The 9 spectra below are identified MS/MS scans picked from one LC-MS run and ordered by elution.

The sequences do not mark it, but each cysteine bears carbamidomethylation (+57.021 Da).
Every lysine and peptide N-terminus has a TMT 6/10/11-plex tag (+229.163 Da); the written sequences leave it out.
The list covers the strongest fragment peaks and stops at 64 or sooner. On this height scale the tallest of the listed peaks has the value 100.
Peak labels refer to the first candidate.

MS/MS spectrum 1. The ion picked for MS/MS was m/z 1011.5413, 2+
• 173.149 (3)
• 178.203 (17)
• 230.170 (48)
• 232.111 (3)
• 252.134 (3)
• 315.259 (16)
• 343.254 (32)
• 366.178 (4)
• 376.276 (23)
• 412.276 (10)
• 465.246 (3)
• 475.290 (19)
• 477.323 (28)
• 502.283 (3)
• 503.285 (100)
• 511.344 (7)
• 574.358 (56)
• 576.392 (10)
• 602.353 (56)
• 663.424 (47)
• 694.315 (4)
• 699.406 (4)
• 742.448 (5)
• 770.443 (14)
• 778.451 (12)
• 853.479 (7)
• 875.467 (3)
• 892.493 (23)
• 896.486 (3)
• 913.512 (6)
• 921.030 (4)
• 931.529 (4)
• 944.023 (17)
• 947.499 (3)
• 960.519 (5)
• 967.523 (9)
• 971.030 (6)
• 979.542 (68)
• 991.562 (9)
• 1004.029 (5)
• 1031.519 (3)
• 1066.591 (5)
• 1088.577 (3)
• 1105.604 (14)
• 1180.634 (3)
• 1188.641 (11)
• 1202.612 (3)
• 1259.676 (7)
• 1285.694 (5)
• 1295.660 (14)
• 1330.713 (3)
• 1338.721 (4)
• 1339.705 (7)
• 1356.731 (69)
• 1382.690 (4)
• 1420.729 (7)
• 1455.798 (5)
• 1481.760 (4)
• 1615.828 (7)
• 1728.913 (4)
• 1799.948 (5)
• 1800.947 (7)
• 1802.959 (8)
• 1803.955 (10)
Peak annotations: 376.28 = y(1) +K, 477.32 = y(2) +T, 576.39 = y(3) +V, 663.42 = y(4) +S, 778.45 = y(5) +D, 892.49 = y(6) +N, 991.56 = y(7) +V, 1105.60 = y(8) +N, 1420.73 = y(11) +PAM(ox), 343.25 = b(1) +L, 503.29 = b(2) +C, 602.35 = b(3) +V, 699.41 = b(4) +P, 770.44 = b(5) +A, 1031.52 = b(7) +M(ox)N, 875.47 = y(6)-NH3, 1088.58 = y(8)-NH3, 1188.64 = y(9)-CH4SO, 1259.68 = y(10)-CH4SO, 1356.73 = y(11)-CH4SO, 1455.80 = y(12)-CH4SO, 1615.83 = y(13)-CH4SO, 853.48 = b(6)-CH4SO, 967.52 = b(7)-CH4SO, 1066.59 = b(8)-CH4SO, 1180.63 = b(9)-CH4SO, 1295.66 = b(10)-CH4SO, 1382.69 = b(11)-CH4SO, 1481.76 = b(12)-CH4SO, 315.26 = a(1), 475.29 = a(2), 574.36 = a(3), 742.45 = a(5), 979.54 = parent-CH4SO++, 230.17 = cleaved tag
Suggested sequence: LCVPAM(ox)NVNDSVTK [0.99]
Residues whose order the peaks leave open: none

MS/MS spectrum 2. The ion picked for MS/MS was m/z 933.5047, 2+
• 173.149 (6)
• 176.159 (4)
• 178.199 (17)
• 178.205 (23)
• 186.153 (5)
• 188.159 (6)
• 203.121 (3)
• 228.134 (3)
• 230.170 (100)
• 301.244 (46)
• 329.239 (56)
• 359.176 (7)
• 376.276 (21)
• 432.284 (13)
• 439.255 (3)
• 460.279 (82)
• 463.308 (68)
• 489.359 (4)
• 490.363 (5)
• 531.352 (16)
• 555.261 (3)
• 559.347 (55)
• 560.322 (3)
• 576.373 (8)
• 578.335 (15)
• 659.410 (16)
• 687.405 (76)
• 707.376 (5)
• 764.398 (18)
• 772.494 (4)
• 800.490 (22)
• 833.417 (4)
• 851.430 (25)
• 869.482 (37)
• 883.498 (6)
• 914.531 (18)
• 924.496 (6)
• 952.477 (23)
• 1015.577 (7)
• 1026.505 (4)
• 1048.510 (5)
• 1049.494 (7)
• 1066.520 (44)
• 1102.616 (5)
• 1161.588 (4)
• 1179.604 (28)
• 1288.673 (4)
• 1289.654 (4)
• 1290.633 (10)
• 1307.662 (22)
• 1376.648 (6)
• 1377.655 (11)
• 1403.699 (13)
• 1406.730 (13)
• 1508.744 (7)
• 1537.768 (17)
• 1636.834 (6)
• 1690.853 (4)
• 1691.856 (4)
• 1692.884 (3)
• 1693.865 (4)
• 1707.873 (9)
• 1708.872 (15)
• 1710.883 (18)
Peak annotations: 376.28 = y(1) +K, 463.31 = y(2) +S, 578.34 = y(3) +D, 707.38 = y(4) +E, 764.40 = y(5) +G, 851.43 = y(6) +S, 952.48 = y(7) +T, 1066.52 = y(8) +N, 1179.60 = y(9) +I, 1307.66 = y(10) +Q, 1406.73 = y(11) +V, 1537.77 = y(12) +M, 329.24 = b(1) +V, 460.28 = b(2) +M, 559.35 = b(3) +V, 687.41 = b(4) +Q, 800.49 = b(5) +I, 914.53 = b(6) +N, 1015.58 = b(7) +T, 1102.62 = b(8) +S, 1288.67 = b(10) +GE, 1403.70 = b(11) +D, 560.32 = y(3)-H2O, 833.42 = y(6)-H2O, 1048.51 = y(8)-H2O, 1049.49 = y(8)-NH3, 1161.59 = y(9)-H2O, 1289.65 = y(10)-H2O, 1290.63 = y(10)-NH3, 301.24 = a(1), 432.28 = a(2), 531.35 = a(3), 659.41 = a(4), 772.49 = a(5), 924.50 = parent-H2O++, 228.13 = internal VQ, 359.18 = internal MVQ, 230.17 = cleaved tag
Suggested sequence: VMVQINTSGEDSK [0.99]
Organism: Mus musculus
Residues whose order the peaks leave open: none

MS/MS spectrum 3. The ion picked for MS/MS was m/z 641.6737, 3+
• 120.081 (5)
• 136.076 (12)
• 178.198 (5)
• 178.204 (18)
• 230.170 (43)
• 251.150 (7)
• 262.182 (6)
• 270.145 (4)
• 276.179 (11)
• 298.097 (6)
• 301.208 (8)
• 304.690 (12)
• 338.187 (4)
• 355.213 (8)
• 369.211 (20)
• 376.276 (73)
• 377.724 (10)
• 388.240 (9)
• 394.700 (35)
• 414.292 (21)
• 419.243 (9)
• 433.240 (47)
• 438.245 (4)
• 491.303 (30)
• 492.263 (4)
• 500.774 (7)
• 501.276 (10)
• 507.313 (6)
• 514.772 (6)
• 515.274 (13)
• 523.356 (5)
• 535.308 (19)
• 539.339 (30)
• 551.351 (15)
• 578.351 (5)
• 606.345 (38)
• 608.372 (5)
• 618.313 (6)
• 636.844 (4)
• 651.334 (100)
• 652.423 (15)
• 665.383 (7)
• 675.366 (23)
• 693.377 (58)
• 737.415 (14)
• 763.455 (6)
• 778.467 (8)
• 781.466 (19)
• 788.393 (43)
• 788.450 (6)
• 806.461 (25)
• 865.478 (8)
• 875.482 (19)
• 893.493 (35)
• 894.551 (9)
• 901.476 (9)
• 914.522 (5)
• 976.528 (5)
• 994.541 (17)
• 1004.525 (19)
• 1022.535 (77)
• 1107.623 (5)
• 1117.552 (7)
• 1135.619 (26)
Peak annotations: 376.28 = y(1) +K, 491.30 = y(2) +D, 651.33 = y(3) +C, 788.39 = y(4) +H, 394.70 = y(4)++, 901.48 = y(5) +L, 1117.55 = y(7) +SE, 388.24 = b(2) +GT, 535.31 = b(3) +F, 606.35 = b(4) +A, 693.38 = b(5) +S, 806.46 = b(6) +L, 893.49 = b(7) +S, 1022.54 = b(8) +E, 1135.62 = b(9) +L, 636.84 = b(10)++ +H, 675.37 = b(5)-H2O, 788.45 = b(6)-H2O, 875.48 = b(7)-H2O, 1004.53 = b(8)-H2O, 507.31 = a(3), 578.35 = a(4), 665.38 = a(5), 778.47 = a(6), 994.54 = a(8), 1107.62 = a(9), 251.15 = internal LH, 298.10 = internal HC, 120.08 = imm(F), 230.17 = cleaved tag
Suggested sequence: GTFASLSELHCDK [0.99]
Residues whose order the peaks leave open: G1-T2

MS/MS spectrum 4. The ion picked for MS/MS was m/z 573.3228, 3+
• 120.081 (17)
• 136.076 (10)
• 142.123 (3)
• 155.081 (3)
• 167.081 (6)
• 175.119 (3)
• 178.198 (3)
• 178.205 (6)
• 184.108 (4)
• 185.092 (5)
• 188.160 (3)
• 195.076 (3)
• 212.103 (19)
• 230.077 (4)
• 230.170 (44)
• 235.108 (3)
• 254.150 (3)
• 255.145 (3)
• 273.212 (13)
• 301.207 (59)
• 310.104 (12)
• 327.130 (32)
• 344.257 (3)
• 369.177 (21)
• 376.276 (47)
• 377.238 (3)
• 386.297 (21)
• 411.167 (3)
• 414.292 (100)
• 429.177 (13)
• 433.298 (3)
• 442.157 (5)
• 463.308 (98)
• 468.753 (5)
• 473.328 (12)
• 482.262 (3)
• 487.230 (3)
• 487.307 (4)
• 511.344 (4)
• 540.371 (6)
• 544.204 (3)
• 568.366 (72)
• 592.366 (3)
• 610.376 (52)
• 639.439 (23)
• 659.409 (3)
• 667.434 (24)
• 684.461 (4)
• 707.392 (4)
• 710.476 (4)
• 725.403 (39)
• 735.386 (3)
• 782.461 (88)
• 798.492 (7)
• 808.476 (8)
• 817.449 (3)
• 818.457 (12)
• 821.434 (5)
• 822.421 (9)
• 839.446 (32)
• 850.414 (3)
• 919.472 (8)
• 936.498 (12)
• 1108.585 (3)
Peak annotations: 376.28 = y(1) +K, 463.31 = y(2) +S, 610.38 = y(3) +F, 725.40 = y(4) +D, 839.45 = y(5) +N, 936.50 = y(6) +P, 468.75 = y(6)++, 301.21 = b(1) +A, 414.29 = b(2) +L, 511.34 = b(3) +P, 568.37 = b(4) +G, 667.43 = b(5) +V, 782.46 = b(6) +D, 1108.59 = b(9) +PND, 592.37 = y(3)-H2O, 707.39 = y(4)-H2O, 821.43 = y(5)-H2O, 822.42 = y(5)-NH3, 919.47 = y(6)-NH3, 273.21 = a(1), 386.30 = a(2), 540.37 = a(4), 639.44 = a(5), 155.08 = internal PG, 184.11 = internal PN-CO, 212.10 = internal PN, 230.08 = internal ND, 235.11 = internal FS, 254.15 = internal PGV, 327.13 = internal DPN, 369.18 = internal PGVD, 442.16 = internal DPND, 120.08 = imm(F), 230.17 = cleaved tag
Suggested sequence: ALPGVDPNDFSK [0.99]
Organism: Mus musculus
Residues whose order the peaks leave open: none

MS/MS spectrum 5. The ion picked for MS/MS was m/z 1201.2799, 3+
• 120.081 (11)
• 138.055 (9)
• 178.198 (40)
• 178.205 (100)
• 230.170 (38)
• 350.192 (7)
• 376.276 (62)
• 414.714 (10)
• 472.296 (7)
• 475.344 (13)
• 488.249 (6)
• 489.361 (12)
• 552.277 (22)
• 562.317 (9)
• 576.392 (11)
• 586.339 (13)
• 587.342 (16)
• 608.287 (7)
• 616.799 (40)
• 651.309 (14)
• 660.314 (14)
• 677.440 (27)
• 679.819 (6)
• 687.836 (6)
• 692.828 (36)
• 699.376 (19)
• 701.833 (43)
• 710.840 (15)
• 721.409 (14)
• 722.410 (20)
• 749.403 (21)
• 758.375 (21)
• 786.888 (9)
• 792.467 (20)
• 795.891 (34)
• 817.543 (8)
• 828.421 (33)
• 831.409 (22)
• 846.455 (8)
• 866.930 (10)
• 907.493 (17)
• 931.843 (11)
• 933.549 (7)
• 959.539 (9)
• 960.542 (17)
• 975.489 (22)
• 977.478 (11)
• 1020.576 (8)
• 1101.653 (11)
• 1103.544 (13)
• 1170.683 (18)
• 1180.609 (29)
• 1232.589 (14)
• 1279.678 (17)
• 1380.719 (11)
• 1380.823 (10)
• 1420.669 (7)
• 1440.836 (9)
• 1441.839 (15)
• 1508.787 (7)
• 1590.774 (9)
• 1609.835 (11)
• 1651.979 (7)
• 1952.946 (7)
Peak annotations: 376.28 = y(1) +K, 475.34 = y(2) +V, 576.39 = y(3) +T, 677.44 = y(4) +T, 792.47 = y(5) +D, 907.49 = y(6) +D, 1020.58 = y(7) +L, 1180.61 = y(8) +C, 1279.68 = y(9) +V, 1380.72 = y(10) +T, 1508.79 = y(11) +Q, 1609.84 = y(12) +T, 562.32 = b(3) +GQF, 699.38 = b(4) +H, 350.19 = b(4)++, 828.42 = b(5) +E, 414.71 = b(5)++, 975.49 = b(6) +F, 488.25 = b(6)++, 1103.54 = b(7) +Q, 552.28 = b(7)++, 1232.59 = b(8) +E, 616.80 = b(8)++, 660.31 = b(9)++ +S, 1420.67 = b(10) +T, 710.84 = b(10)++, 1590.77 = b(12) +IG, 795.89 = b(12)++, 831.41 = b(13)++ +A, 866.93 = b(14)++ +A, 608.29 = b(8)-NH3++, 651.31 = b(9)-H2O++, 701.83 = b(10)-H2O++, 758.38 = b(11)-H2O++, 786.89 = b(12)-H2O++, 120.08 = imm(F), 230.17 = cleaved tag
Suggested sequence: GQFHEFQESTIGAAFLTQTVCLDDTTVK [0.99]
Organism: Mus musculus
Residues whose order the peaks leave open: G1-F3, I11-G12, F15-L16

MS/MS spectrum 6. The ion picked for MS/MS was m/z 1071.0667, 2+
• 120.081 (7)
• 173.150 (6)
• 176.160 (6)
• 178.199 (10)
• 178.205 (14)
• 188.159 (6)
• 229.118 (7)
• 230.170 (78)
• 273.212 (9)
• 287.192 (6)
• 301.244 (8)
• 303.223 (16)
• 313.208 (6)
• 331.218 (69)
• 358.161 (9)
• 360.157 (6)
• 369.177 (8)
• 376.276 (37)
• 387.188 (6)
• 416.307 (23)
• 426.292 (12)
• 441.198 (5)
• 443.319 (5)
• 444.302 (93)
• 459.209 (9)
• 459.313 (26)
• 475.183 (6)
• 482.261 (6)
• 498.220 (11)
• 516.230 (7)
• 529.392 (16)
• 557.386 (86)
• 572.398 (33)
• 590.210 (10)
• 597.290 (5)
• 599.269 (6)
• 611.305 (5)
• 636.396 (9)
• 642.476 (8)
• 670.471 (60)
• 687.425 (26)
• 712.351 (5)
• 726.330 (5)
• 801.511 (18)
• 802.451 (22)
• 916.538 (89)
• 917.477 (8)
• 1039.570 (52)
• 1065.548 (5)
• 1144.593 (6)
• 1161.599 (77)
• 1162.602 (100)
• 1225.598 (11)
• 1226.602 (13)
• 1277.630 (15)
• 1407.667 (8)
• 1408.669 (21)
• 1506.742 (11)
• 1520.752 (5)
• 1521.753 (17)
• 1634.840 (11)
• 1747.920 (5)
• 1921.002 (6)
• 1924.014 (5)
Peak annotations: 376.28 = y(1) +K, 636.40 = y(3) +LM(ox), 1225.60 = y(8), 331.22 = b(1) +T, 444.30 = b(2) +I, 557.39 = b(3) +I, 670.47 = b(4) +L, 801.51 = b(5) +M, 916.54 = b(6) +D, 459.31 = y(2)-CH4SO, 572.40 = y(3)-CH4SO, 687.43 = y(4)-CH4SO, 802.45 = y(5)-CH4SO, 917.48 = y(6)-CH4SO, 1161.60 = y(8)-CH4SO, 1407.67 = y(10)-CH4SO, 1520.75 = y(11)-CH4SO, 426.29 = b(2)-H2O, 303.22 = a(1), 416.31 = a(2), 529.39 = a(3), 642.48 = a(4), 229.12 = internal DL, 360.16 = internal LMD, 475.18 = internal DPFD, 590.21 = internal PFDDD, 120.08 = imm(F), 230.17 = cleaved tag, 1162.60 = y(8)-CH4SO M+1, 1226.60 = y(8) M+1
Suggested sequence: TIILMDPFDDDLM(ox)K [0.99]
Organism: Mus musculus
Residues whose order the peaks leave open: P7-D11, L12-M13

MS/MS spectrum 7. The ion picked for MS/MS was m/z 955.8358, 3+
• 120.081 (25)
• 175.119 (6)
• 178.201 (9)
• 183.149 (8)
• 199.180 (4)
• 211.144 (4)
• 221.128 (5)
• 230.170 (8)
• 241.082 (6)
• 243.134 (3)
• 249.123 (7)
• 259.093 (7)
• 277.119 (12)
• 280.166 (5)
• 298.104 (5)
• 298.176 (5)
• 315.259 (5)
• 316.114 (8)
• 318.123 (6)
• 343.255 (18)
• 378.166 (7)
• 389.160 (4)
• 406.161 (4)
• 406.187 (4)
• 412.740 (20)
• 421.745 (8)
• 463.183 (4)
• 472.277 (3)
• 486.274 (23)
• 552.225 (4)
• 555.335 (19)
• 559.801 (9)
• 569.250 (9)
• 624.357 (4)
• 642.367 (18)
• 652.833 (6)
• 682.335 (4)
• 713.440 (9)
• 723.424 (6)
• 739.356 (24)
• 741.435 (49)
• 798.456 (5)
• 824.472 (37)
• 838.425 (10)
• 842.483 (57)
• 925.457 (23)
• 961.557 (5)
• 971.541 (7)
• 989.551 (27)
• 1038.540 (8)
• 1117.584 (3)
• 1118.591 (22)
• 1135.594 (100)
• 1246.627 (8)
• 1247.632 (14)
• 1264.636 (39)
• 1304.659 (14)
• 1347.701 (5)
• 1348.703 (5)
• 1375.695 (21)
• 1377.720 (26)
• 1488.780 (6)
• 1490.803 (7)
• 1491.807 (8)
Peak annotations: 175.12 = y(1) +R, 406.19 = y(3) +AC, 569.25 = y(4) +Y, 682.34 = y(5) +I, 739.36 = y(6) +G, 838.43 = y(7) +V, 925.46 = y(8) +S, 1038.54 = y(9) +L, 1135.59 = y(10) +P, 1264.64 = y(11) +E, 1377.72 = y(12) +I, 1490.80 = y(13) +L, 343.26 = b(1) +L, 555.34 = b(3) +PD, 642.37 = b(4) +S, 741.44 = b(5) +V, 842.48 = b(6) +T, 989.55 = b(7) +F, 1118.59 = b(8) +E, 1247.63 = b(9) +E, 1304.66 = b(10) +G, 1375.70 = b(11) +A, 1488.78 = b(12) +L, 318.12 = y(2)-NH3, 389.16 = y(3)-NH3, 552.23 = y(4)-NH3, 1117.58 = y(10)-H2O, 1246.63 = y(11)-H2O, 624.36 = b(4)-H2O, 723.42 = b(5)-H2O, 824.47 = b(6)-H2O, 971.54 = b(7)-H2O, 315.26 = a(1), 713.44 = a(5), 961.56 = a(7), 1347.70 = a(11), 183.15 = internal PL-CO, 211.14 = internal PL, 221.13 = internal TF-CO, 241.08 = internal EE-H2O, 243.13 = internal IE, 249.12 = internal TF, 259.09 = internal EE, 277.12 = internal FE, 280.17 = internal PLS-H2O, 298.10 = internal EEG-H2O, 298.18 = internal PLS, 316.11 = internal EEG, 378.17 = internal TFE, 406.16 = internal FEE, 463.18 = internal FEEG, 120.08 = imm(F), 230.17 = cleaved tag, 1348.70 = a(11) M+1, 1491.81 = y(13) M+1
Suggested sequence: LPDSVTFEEGALIEPLSVGIYACR [0.99]
Organism: Mus musculus
Residues whose order the peaks leave open: P2-D3, A22-C23

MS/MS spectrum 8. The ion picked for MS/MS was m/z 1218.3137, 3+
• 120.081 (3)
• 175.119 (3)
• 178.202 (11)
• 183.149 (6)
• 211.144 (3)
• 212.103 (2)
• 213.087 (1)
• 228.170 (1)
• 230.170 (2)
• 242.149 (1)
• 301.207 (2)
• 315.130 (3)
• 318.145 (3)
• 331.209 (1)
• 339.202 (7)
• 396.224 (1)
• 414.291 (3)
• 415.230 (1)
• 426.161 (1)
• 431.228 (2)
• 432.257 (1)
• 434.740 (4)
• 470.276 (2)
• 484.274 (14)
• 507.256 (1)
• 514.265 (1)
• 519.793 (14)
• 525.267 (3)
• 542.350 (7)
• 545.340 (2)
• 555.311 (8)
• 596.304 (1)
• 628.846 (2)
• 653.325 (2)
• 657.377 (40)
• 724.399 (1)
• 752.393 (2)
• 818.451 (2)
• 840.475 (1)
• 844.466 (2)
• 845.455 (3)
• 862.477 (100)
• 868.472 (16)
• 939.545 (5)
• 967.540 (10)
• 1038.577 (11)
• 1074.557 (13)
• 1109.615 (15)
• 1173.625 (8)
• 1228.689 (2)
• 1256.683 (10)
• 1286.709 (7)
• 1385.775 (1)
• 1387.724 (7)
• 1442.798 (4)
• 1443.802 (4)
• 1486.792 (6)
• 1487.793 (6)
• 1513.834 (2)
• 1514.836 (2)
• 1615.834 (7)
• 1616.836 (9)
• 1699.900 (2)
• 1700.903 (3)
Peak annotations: 175.12 = y(1) +R, 331.21 = y(3) +GV, 432.26 = y(4) +T, 545.34 = y(5) +L, 862.48 = y(8) +PGY, 1074.56 = y(10) +PD, 1173.63 = y(11) +V, 1286.71 = y(12) +I, 1385.78 = y(13) +V, 1442.80 = y(14) +G, 1513.83 = y(15) +A, 1699.90 = y(17) +GE, 301.21 = b(1) +A, 414.29 = b(2) +L, 542.35 = b(3) +Q, 657.38 = b(4) +D, 868.47 = b(6) +PN, 967.54 = b(7) +V, 1038.58 = b(8) +A, 1109.62 = b(9) +A, 1256.68 = b(10) +F, 1387.72 = b(11) +M, 1486.79 = b(12) +V, 1615.83 = b(13) +E, 415.23 = y(4)-NH3, 844.47 = y(8)-H2O, 845.46 = y(8)-NH3, 840.48 = a(6), 939.55 = a(7), 1228.69 = a(10), 183.15 = internal PI-CO, 211.14 = internal PI, 212.10 = internal PN, 213.09 = internal DP, 242.15 = internal LQ, 315.13 = internal QGE, 318.15 = internal PGY, 339.20 = internal PIQ, 396.22 = internal PIQG, 431.23 = internal PGYL, 525.27 = internal PIQGE, 596.30 = internal PIQGEA, 120.08 = imm(F), 230.17 = cleaved tag, 1443.80 = y(14) M+1, 1487.79 = b(12) M+1, 1514.84 = y(15) M+1, 1616.84 = b(13) M+1, 1700.90 = y(17) M+1
Suggested sequence: ALQDPNVAAFMVEPIQGEAGVIVPDPGYLTGVR [0.99]
Organism: Mus musculus
Residues whose order the peaks leave open: P5-N6, P14-Q16, G17-E18, P24-D25, P26-Y28, G31-V32

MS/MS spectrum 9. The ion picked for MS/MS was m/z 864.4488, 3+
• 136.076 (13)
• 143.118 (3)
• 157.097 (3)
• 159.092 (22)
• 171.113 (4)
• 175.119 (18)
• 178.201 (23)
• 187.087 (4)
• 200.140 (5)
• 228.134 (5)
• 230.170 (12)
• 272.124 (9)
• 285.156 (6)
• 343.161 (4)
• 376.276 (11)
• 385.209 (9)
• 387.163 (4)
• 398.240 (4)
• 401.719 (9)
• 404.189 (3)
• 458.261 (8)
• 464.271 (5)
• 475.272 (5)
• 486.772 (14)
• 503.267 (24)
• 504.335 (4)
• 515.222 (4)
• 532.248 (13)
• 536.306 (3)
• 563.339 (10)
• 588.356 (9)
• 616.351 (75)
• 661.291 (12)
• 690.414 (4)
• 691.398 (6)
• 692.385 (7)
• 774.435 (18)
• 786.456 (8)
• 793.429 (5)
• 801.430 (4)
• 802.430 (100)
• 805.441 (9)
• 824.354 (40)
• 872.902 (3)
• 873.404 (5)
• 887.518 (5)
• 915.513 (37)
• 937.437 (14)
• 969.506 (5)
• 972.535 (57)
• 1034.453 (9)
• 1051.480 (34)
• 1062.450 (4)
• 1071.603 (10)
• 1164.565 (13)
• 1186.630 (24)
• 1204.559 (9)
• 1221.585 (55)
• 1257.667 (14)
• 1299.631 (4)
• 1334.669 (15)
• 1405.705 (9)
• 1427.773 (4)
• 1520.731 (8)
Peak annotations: 175.12 = y(1) +R, 404.19 = y(3) +ND, 532.25 = y(4) +Q, 661.29 = y(5) +E, 824.35 = y(6) +Y, 937.44 = y(7) +I, 1051.48 = y(8) +N, 1164.57 = y(9) +L, 1221.59 = y(10) +G, 1334.67 = y(11) +L, 1405.71 = y(12) +A, 1520.73 = y(13) +D, 503.27 = b(3) +GSE, 616.35 = b(4) +L, 802.43 = b(5) +W, 915.51 = b(6) +L, 972.54 = b(7) +G, 1071.60 = b(8) +V, 1186.63 = b(9) +D, 1257.67 = b(10) +A, 1427.77 = b(12) +LG, 387.16 = y(3)-NH3, 515.22 = y(4)-NH3, 1034.45 = y(8)-NH3, 1204.56 = y(10)-NH3, 475.27 = a(3), 588.36 = a(4), 774.44 = a(5), 887.52 = a(6), 143.12 = internal LG-CO, 157.10 = internal GV, 171.11 = internal LG, 200.14 = internal LN-CO, 228.13 = internal LN, 272.12 = internal GVD, 285.16 = internal GLN, 343.16 = internal GVDA, 385.21 = internal LGVD, 398.24 = internal LGLN, 136.08 = imm(Y), 159.09 = imm(W), 230.17 = cleaved tag
Suggested sequence: GSELWLGVDALGLNIYEQNDR [0.99]
Organism: Mus musculus
Residues whose order the peaks leave open: G1-E3, N19-D20

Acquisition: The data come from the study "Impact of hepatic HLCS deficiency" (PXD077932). Taxonomy: Mus musculus. Conditions of this sample: run type: fraction series; material: liver; genotype: Hlcs floxed; time: 24 h fasted; tmt mix: eGFP-injected control and iCre-injected Hlcs liver knockout; fraction: 6. Enzyme used for proteolysis: trypsin. Spectra were recorded on Orbitrap Fusion Lumos using HCD fragmentation.